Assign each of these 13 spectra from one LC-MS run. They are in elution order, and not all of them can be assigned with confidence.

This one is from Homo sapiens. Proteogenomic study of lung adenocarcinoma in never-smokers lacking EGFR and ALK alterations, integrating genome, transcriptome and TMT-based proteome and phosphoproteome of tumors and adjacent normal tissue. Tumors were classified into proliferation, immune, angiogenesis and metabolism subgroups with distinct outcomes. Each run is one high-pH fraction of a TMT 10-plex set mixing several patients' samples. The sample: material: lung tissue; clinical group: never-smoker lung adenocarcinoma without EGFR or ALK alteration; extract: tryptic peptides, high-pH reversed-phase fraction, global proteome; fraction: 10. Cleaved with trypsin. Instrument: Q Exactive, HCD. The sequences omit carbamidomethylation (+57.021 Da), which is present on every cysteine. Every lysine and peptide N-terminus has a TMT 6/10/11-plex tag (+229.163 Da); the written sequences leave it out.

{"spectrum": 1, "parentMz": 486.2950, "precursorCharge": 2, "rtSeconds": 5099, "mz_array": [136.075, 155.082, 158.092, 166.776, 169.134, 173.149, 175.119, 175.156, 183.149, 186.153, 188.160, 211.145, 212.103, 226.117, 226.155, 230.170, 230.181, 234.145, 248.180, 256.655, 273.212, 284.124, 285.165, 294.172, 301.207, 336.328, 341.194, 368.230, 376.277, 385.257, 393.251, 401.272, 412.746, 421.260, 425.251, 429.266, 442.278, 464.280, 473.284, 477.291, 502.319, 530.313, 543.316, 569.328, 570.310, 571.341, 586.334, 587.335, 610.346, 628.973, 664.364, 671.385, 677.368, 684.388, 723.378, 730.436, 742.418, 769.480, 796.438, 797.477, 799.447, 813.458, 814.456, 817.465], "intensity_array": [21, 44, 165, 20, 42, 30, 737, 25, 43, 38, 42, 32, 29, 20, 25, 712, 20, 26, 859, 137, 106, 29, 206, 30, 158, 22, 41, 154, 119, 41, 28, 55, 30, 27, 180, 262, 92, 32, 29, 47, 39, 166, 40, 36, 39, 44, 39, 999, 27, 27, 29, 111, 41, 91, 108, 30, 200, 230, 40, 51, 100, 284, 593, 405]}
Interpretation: AQTGPLR 99%
Precursor error: -0.8 ppm | Neutral mass: 970.575 Da
Ion assignments: y1 (175.12), y3 (385.26), y4 (442.28), y6 (671.39), b1 (301.21), b2 (429.27), b3 (530.31), b4 (587.34), b5 (684.39), b6 (797.48), y1-NH3 (158.09), y3-NH3 (368.23), y4-NH3 (425.25), b4-H2O (569.33), b4-NH3 (570.31), a1 (273.21), a2 (401.27), a3 (502.32), a6 (769.48), prec-H2O^2+ (477.29), internal-GP (155.08), internal-PL-CO (183.15), internal-PL (211.15), whole tag (230.17)

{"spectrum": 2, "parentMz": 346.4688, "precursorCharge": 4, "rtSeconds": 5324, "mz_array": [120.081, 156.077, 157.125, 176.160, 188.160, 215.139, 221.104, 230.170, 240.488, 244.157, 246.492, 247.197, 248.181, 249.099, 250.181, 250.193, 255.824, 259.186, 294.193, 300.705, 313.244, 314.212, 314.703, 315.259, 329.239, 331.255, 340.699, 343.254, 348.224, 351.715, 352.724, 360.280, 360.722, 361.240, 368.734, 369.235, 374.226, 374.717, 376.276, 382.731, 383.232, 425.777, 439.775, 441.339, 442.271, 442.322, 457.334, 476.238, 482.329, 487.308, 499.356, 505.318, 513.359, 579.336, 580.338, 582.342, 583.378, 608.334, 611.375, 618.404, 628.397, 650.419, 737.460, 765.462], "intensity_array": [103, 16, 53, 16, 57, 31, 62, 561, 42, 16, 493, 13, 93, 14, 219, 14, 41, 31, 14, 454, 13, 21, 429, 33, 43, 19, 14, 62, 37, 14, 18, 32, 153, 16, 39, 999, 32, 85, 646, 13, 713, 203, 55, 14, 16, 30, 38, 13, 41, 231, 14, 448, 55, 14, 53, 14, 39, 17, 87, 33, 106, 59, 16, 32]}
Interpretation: IREHLEK 60%; alternatively LREHIEK 35%
I/L variants: identical fragment masses.
Neutral mass: 1381.846 Da
Ion assignments, assuming the first: y1 (376.28), y2 (505.32), y3 (618.40), b1 (343.25), b2 (499.36), b2^2+ (250.18), b3 (628.40), b3^2+ (314.70), b4 (765.46), b4^2+ (383.23), b4^3+ (255.82), b5^2+ (439.78), y2-H2O (487.31), y2-H2O^2+ (244.16), b2-NH3 (482.33), b3-NH3 (611.38), b4-H2O^2+ (374.23), b4-NH3^2+ (374.72), a1 (315.26), a4 (737.46), whole tag (230.17)

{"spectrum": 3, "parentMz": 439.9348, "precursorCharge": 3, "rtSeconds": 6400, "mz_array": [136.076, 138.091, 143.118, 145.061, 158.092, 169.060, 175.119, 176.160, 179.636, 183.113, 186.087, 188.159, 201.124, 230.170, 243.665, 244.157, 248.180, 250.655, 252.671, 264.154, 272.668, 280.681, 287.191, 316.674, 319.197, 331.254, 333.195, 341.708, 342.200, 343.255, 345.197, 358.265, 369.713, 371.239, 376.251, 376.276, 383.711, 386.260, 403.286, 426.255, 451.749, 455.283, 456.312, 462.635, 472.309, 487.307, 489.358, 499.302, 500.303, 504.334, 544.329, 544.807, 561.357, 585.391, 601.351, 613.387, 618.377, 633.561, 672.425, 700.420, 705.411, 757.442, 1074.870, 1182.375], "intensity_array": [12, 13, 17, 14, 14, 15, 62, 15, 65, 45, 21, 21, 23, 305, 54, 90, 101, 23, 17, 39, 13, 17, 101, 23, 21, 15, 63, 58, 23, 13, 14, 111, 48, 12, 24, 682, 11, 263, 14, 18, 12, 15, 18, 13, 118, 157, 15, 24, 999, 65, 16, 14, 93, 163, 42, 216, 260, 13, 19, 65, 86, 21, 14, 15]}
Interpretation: GVNLSGGQK 99%
Precursor error: +0.6 ppm | Neutral mass: 1316.783 Da
Ion assignments: y1 (376.28), y2 (504.33), y2^2+ (252.67), y3 (561.36), y4 (618.38), y5 (705.41), b1 (287.19), b2 (386.26), b3 (500.30), b4 (613.39), b5 (700.42), b6 (757.44), y2-NH3 (487.31), y2-NH3^2+ (244.16), y3-NH3 (544.33), y3-NH3^2+ (272.67), y4-NH3 (601.35), a2 (358.27), a3 (472.31), a4 (585.39), a5 (672.43), internal-SG (145.06), internal-GQ-CO (158.09), internal-LS-H2O (183.11), internal-GQ (186.09), internal-LS (201.12), whole tag (230.17)

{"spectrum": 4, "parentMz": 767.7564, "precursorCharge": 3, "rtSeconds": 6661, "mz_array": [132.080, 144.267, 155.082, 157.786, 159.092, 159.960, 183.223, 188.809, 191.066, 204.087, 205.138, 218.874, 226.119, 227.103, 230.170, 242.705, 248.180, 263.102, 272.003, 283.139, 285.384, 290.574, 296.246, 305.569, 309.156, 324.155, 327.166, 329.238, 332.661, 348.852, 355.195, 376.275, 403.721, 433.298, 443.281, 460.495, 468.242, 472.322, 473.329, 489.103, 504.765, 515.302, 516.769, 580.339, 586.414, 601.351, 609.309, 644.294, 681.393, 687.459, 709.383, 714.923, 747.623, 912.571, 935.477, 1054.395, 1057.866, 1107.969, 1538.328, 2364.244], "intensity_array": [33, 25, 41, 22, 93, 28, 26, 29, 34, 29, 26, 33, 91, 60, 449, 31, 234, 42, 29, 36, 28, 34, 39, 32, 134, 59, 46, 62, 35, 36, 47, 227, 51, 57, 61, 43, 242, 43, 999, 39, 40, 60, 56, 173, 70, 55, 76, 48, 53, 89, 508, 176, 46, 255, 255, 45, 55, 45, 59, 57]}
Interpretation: VNHEPEPAGGATPGATLPK 99%
Precursor error: -2.5 ppm | Neutral mass: 2300.247 Da
Ion assignments: y1 (376.28), y2 (473.33), y3 (586.41), y4 (687.46), y7 (912.57), b1 (329.24), b2 (443.28), b3 (580.34), b4 (709.38), b4^2+ (355.20), b5^2+ (403.72), b6 (935.48), b6^2+ (468.24), b7^2+ (516.77), b10^2+ (609.31), internal-PG (155.08), internal-PAG (226.12), internal-EP (227.10), internal-PAGG (283.14), internal-PEP (324.16), internal-GATP (327.17), whole tag (230.17)

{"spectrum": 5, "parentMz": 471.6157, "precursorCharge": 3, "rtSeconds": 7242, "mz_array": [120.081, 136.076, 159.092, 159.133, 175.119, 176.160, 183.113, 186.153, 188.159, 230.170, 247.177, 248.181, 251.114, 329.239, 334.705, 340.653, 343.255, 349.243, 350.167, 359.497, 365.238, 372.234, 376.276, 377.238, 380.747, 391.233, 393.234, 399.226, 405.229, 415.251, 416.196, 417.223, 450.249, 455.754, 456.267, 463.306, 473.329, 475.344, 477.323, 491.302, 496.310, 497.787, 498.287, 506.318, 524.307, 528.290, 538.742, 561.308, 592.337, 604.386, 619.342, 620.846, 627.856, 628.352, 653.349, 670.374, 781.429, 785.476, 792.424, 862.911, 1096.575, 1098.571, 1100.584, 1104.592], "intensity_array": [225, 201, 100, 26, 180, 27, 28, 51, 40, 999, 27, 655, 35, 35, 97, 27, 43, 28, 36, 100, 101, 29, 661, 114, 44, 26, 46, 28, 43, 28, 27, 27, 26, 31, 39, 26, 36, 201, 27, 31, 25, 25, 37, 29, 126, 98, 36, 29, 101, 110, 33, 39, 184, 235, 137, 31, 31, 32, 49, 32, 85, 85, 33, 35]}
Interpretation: FFEREVK 99%
Precursor error: +1.7 ppm | Neutral mass: 1411.825 Da
Ion assignments: y1 (376.28), y2 (475.34), y3 (604.39), y4^2+ (380.75), b1 (377.24), b2 (524.31), b3 (653.35), b4^2+ (405.23), y4-NH3^2+ (372.23), b4-NH3 (792.42), a1 (349.24), a2 (496.31), imm F (120.08), whole tag (230.17)

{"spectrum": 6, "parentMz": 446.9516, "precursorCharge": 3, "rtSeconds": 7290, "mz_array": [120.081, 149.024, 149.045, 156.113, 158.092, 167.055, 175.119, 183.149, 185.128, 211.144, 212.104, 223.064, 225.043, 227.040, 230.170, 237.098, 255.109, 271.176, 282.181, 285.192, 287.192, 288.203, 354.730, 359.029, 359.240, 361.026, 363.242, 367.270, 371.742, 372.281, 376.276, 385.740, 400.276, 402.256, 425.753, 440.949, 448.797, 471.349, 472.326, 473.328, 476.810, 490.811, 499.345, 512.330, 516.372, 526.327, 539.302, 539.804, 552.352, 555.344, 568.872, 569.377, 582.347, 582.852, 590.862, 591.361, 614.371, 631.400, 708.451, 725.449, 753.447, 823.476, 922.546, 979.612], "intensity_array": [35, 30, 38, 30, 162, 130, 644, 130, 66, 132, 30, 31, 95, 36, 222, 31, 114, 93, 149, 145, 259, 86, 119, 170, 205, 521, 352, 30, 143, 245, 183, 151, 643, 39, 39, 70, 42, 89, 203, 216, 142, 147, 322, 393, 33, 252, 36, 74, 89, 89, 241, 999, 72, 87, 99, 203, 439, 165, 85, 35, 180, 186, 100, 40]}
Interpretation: GLVDRPLALR 99%
Precursor error: -1.2 ppm | Neutral mass: 1337.833 Da
Ion assignments: y1 (175.12), y2 (288.20), y3 (359.24), y4 (472.33), y5 (569.38), y5^2+ (285.19), y6^2+ (363.24), b1 (287.19), b2 (400.28), b3 (499.35), b4 (614.37), b5^2+ (385.74), b7^2+ (490.81), b8^2+ (526.33), y1-NH3 (158.09), y2-NH3 (271.18), y5-NH3 (552.35), y6-NH3 (708.45), y6-NH3^2+ (354.73), y7-NH3 (823.48), y8-NH3 (922.55), b5-NH3 (753.45), b6-NH3^2+ (425.75), a2 (372.28), a3 (471.35), prec-H2O^3+ (440.95), internal-PL-CO (183.15), internal-LA (185.13), internal-PL (211.14), internal-PLA (282.18), whole tag (230.17)

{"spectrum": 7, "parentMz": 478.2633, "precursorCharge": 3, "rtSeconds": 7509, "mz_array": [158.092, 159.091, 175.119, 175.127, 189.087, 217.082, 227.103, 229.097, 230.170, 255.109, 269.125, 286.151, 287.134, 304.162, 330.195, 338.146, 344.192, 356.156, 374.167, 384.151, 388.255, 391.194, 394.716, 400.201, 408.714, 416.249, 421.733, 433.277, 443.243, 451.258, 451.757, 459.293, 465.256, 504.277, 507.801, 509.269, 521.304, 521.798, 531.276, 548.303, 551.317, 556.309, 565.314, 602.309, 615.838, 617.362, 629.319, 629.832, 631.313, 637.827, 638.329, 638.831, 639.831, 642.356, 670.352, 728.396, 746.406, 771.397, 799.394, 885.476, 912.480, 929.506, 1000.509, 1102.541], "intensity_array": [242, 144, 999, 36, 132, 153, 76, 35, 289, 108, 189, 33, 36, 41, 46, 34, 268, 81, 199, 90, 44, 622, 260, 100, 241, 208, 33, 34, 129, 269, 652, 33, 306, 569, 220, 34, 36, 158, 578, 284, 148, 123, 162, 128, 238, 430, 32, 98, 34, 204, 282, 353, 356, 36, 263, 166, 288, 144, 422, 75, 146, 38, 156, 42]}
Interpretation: WDRELISER 99%
Precursor error: +0.5 ppm | Neutral mass: 1431.768 Da
Ion assignments: y1 (175.12), y2 (304.16), y3 (391.19), y4 (504.28), y5 (617.36), y6 (746.41), y7^2+ (451.76), y8^2+ (509.27), b1 (416.25), b2 (531.28), b3^2+ (344.19), b4^2+ (408.71), b5 (929.51), b5^2+ (465.26), b6^2+ (521.80), b7^2+ (565.31), b8^2+ (629.83), y1-NH3 (158.09), y2-H2O (286.15), y2-NH3 (287.13), y3-NH3 (374.17), y6-H2O (728.40), y7-NH3 (885.48), y7-NH3^2+ (443.24), y8-NH3 (1000.51), b3-NH3 (670.35), b4-NH3 (799.39), b4-NH3^2+ (400.20), b5-NH3 (912.48), b7-H2O^2+ (556.31), a1 (388.26), internal-SE-CO (189.09), internal-SE (217.08), imm W (159.09), whole tag (230.17)

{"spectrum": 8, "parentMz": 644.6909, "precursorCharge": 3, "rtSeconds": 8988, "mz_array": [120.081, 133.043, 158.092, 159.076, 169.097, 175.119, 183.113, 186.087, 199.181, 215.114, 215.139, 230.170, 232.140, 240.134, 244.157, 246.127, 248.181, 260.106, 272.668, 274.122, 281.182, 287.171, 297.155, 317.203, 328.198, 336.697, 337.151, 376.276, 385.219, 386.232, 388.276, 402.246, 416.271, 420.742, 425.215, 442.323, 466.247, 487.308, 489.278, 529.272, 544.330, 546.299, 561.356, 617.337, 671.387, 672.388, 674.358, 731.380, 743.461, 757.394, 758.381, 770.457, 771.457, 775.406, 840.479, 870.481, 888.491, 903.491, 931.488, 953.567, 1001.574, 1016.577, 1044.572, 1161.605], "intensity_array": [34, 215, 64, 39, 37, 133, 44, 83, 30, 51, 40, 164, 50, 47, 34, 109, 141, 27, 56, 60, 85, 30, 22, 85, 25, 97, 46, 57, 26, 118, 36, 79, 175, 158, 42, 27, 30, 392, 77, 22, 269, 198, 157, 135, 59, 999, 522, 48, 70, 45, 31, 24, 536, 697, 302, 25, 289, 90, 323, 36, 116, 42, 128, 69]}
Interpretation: SVAGQVCLITGAGSGLGR 99%
Precursor error: +2.4 ppm | Neutral mass: 1931.051 Da
Ion assignments: y1 (175.12), y2 (232.14), y4 (402.25), y5 (489.28), y6 (546.30), y7 (617.34), y8 (674.36), y9 (775.41), y10 (888.49), y11 (1001.57), y12 (1161.61), b1 (317.20), b2 (416.27), b3 (487.31), b4 (544.33), b5 (672.39), b6 (771.46), b7 (931.49), b8 (1044.57), y1-NH3 (158.09), y2-NH3 (215.11), y3-NH3 (328.20), y4-NH3 (385.22), y6-NH3 (529.27), y9-H2O (757.39), y9-NH3 (758.38), y10-H2O (870.48), a2 (388.28), a6 (743.46), a7 (903.49), a8 (1016.58), internal-TG (159.08), internal-GQ (186.09), internal-IT (215.14), internal-CL-CO (246.13), internal-VC (260.11), internal-CL (274.12), imm C(cam) (133.04), whole tag (230.17)

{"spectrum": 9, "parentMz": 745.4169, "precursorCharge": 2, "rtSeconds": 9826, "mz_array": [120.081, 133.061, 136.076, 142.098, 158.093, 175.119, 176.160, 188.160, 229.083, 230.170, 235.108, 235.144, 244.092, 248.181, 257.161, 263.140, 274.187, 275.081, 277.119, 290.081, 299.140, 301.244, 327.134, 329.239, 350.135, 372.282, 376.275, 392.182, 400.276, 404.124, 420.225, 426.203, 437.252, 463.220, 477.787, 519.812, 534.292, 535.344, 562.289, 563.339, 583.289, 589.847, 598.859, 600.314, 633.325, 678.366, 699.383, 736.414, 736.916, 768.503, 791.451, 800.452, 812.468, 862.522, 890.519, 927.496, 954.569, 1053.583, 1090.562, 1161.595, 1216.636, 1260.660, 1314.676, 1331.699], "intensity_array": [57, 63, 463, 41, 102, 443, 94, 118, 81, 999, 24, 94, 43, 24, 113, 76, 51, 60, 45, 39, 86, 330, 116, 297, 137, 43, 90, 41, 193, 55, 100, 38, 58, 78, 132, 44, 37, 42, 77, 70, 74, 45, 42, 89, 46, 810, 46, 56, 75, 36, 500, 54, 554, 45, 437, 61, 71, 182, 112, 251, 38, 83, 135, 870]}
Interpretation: VAYDLVYYVR 99%
Precursor error: +0.9 ppm | Neutral mass: 1488.819 Da
Ion assignments: y1 (175.12), y2 (274.19), y3 (437.25), y4 (600.31), y5 (699.38), y6 (812.47), y7 (927.50), y8 (1090.56), y9 (1161.60), b1 (329.24), b2 (400.28), b3 (563.34), b4 (678.37), b5 (791.45), b6 (890.52), b7 (1053.58), b8 (1216.64), y1-NH3 (158.09), y2-NH3 (257.16), y3-NH3 (420.23), y4-NH3 (583.29), a1 (301.24), a2 (372.28), a3 (535.34), a6 (862.52), prec-H2O^2+ (736.41), internal-AY (235.11), internal-VY-CO (235.14), internal-VY (263.14), internal-YY-CO (299.14), internal-YY (327.13), internal-AYD (350.14), internal-YDL (392.18), internal-VYY (426.20), internal-AYDL (463.22), imm Y (136.08), whole tag (230.17), prec-H2O^2+ isotope (736.92)

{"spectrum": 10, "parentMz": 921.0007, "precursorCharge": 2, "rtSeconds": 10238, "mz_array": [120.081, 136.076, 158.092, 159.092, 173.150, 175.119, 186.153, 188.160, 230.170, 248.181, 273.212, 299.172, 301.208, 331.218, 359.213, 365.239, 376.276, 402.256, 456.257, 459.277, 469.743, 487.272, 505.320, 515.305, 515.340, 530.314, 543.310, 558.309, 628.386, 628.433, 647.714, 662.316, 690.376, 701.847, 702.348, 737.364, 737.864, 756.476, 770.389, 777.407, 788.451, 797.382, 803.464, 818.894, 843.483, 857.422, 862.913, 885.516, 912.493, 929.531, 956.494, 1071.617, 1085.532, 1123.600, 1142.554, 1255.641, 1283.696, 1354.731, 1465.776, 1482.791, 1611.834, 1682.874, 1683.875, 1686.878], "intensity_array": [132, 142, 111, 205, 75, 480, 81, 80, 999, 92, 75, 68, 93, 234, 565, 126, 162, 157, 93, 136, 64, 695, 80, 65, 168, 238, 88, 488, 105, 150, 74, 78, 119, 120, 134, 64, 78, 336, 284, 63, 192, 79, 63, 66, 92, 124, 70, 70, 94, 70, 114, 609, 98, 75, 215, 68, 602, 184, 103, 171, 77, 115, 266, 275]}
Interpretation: EQAPDSVEGLLNALR 99%
Precursor error: -1.3 ppm | Neutral mass: 1839.987 Da
Ion assignments: y1 (175.12), y7 (756.48), y8 (885.52), y10 (1071.62), y12 (1283.70), y13 (1354.73), b1 (359.21), b2 (487.27), b3 (558.31), b5 (770.39), b6 (857.42), b7 (956.49), b8 (1085.53), b9 (1142.55), b10 (1255.64), y1-NH3 (158.09), y4-NH3 (456.26), y14-NH3 (1465.78), a1 (331.22), a2 (459.28), a3 (530.31), prec-NH3^2+ (912.49), internal-LNA (299.17), whole tag (230.17)

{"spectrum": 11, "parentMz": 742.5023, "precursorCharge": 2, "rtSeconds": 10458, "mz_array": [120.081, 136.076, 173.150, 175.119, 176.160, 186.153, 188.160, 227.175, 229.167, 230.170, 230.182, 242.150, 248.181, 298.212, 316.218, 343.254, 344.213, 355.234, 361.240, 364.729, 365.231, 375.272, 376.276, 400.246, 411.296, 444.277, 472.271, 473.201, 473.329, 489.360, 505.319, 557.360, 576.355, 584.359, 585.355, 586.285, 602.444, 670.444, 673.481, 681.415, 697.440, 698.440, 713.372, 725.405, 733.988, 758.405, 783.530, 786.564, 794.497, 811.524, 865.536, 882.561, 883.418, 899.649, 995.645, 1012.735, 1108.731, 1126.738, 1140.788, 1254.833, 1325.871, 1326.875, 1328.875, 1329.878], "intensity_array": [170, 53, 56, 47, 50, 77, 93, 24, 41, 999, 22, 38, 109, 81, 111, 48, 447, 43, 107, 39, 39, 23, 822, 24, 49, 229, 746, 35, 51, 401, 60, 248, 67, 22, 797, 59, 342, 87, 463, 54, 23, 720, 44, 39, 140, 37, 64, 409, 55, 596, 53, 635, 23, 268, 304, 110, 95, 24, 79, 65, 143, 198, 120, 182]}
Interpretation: NQLLLALLK 99%
Precursor error: -0.2 ppm | Neutral mass: 1482.990 Da
Ion assignments: y1 (376.28), y2 (489.36), y3 (602.44), y4 (673.48), y5 (786.56), y6 (899.65), y7 (1012.74), y8 (1140.79), b1 (344.21), b2 (472.27), b3 (585.36), b4 (698.44), b5 (811.52), b6 (882.56), b7 (995.65), b8 (1108.73), b4-NH3 (681.42), b5-NH3 (794.50), b6-NH3 (865.54), a1 (316.22), a2 (444.28), a3 (557.36), a4 (670.44), a5 (783.53), prec-NH3^2+ (733.99), internal-LL (227.18), internal-QL (242.15), internal-LLA (298.21), internal-QLL (355.23), internal-LLLA (411.30), whole tag (230.17)

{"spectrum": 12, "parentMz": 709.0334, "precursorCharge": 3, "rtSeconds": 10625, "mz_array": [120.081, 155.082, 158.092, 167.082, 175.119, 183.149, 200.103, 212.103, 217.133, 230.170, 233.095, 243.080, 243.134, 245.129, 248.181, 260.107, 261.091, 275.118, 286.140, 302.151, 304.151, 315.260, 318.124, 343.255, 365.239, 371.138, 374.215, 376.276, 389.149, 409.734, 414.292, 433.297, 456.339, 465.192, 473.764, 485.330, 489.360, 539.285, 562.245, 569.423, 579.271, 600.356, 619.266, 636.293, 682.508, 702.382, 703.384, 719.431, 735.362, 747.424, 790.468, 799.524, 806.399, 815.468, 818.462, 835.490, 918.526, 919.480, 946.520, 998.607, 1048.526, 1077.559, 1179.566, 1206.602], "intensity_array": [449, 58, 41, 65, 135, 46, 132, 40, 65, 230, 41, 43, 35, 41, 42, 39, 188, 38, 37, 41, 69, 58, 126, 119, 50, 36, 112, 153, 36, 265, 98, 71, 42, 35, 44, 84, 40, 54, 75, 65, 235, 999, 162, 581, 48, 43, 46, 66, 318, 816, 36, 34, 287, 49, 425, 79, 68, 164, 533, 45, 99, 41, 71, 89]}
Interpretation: LAADFAQMELAVGPFCR 99%
Precursor error: +4.0 ppm | Neutral mass: 2124.078 Da
Ion assignments: y1 (175.12), y4 (579.27), y5 (636.29), y6 (735.36), y7 (806.40), y8 (919.48), y9 (1048.53), y10 (1179.57), b1 (343.26), b2 (414.29), b3 (485.33), b4 (600.36), b5 (747.42), b6 (818.46), b7 (946.52), b8 (1077.56), b9 (1206.60), y1-NH3 (158.09), y2-NH3 (318.12), y3-NH3 (465.19), y4-NH3 (562.25), y5-NH3 (619.27), a1 (315.26), a5 (719.43), a6 (790.47), a7 (918.53), internal-GP (155.08), internal-AQ (200.10), internal-PF-CO (217.13), internal-ME-CO (233.10), internal-ME-H2O (243.08), internal-EL (243.13), internal-PF (245.13), internal-QM (260.11), internal-ME (261.09), internal-GPF (302.15), internal-QME-H2O (371.14), internal-QME (389.15), imm F (120.08), whole tag (230.17)

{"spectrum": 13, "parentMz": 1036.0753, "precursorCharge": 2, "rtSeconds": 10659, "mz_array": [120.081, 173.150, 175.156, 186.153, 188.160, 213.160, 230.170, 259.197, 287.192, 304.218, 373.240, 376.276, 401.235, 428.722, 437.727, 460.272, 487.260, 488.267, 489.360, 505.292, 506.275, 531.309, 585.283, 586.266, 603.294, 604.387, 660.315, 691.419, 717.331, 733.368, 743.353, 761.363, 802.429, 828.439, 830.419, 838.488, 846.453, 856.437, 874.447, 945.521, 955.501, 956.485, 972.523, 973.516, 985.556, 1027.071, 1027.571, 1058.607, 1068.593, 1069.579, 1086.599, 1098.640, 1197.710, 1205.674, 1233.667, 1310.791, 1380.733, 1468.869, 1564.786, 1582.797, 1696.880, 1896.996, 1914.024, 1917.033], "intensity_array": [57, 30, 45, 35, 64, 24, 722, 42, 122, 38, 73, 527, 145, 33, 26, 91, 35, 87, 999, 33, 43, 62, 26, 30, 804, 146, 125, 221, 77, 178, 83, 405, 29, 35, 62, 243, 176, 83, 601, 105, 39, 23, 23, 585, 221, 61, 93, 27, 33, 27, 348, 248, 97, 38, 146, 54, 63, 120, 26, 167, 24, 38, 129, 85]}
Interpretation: GNSDGTLVLFFSDLK 99%
Precursor error: -2.1 ppm | Neutral mass: 2070.136 Da
Ion assignments: y1 (376.28), y2 (489.36), y3 (604.39), y4 (691.42), y5 (838.49), y6 (985.56), y7 (1098.64), y8 (1197.71), y9 (1310.79), y11 (1468.87), b1 (287.19), b2 (401.24), b3 (488.27), b4 (603.29), b5 (660.32), b6 (761.36), b7 (874.45), b8 (973.52), b9 (1086.60), b10 (1233.67), b11 (1380.73), b13 (1582.80), b4-H2O (585.28), b4-NH3 (586.27), b6-H2O (743.35), b7-H2O (856.44), b8-H2O (955.50), b8-NH3 (956.49), b9-H2O (1068.59), b9-NH3 (1069.58), b13-H2O (1564.79), a1 (259.20), a2 (373.24), a3 (460.27), a6 (733.37), a7 (846.45), a8 (945.52), a9 (1058.61), a10 (1205.67), prec-H2O^2+ (1027.07), prec-NH3^2+ (1027.57), internal-LV (213.16), imm F (120.08), whole tag (230.17)